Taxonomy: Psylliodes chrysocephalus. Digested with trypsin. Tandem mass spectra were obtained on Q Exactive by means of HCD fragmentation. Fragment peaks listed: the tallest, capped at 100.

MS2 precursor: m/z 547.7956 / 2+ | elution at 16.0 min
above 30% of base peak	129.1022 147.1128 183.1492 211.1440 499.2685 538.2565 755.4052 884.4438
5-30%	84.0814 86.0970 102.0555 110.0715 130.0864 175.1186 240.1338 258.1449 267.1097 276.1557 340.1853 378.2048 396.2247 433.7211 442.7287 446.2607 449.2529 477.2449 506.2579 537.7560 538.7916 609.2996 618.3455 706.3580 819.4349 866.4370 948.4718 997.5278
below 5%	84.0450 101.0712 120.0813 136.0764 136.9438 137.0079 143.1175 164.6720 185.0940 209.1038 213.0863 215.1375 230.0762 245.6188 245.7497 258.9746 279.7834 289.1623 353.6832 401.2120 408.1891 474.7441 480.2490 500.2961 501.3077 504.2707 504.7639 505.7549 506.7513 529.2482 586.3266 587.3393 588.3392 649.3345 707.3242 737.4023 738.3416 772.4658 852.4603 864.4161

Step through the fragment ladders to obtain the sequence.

Charge 2+ and m/z 547.7956 put the neutral mass of the precursor at 1093.577 Da.

In the y series, reading runs from the C-terminus and begins at water plus a proton (19.018):
y1 147.1128: +128.0950 = K
y2 276.1557: +129.0429 = E
y4 446.2607: +170.1050 = possibly A + V, or G + L/I (order not shown)
y6 618.3455: +172.0848 = possibly A + T (order not shown)
y7 755.4052: +137.0597 = H
y8 884.4438: +129.0386 = E
y9 997.5278: +113.0840 = L/I
MH+ minus the last y ion: 97.06 = P

b ladder as read from the N-terminus, with a proton (1.007) as the base:
b2 211.1440: +210.1367 = possibly L/I + P (order not shown)
b3 340.1853: +129.0413 = E
b4 477.2449: +137.0596 = H
b6 649.3345: +172.0896 = possibly A + T (order not shown)
b7 706.3580: +57.0235 = G
b8 819.4349: +113.0769 = L/I
b9 948.4718: +129.0369 = E
What is left from the last b ion to MH+ less water: 128.10 = K

From these steps alone: PLEH{172.0896}GLEK. Each L may be isoleucine.

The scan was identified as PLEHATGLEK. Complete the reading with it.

172.0896 = AT (calculated 172.085)
Total: 1093.577 Da calculated, 1093.577 Da from the precursor.

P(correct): 0.99
Assigned peaks:
84.0450: immonium E-18
84.0814: immonium K-17
86.0970: immonium L/I
102.0555: immonium E
110.0715: immonium H
129.1022: y1-18
130.0864: y1-17
147.1128: y1
183.1492: a2
209.1038: int HA
211.1440: b2
258.1449: y2-18
267.1097: int EH
276.1557: y2
340.1853: b3
353.6832: b7^2+
378.2048: y7^2+
401.2120: b8-18^2+
433.7211: y8-18^2+
442.7287: y8^2+
446.2607: y4
449.2529: a4
474.7441: b9^2+
477.2449: b4
499.2685: y9^2+
538.7916: precursor-18^2+
618.3455: y6
649.3345: b6
706.3580: b7
737.4023: y7-18
755.4052: y7
819.4349: b8
866.4370: y8-18
884.4438: y8
948.4718: b9
997.5278: y9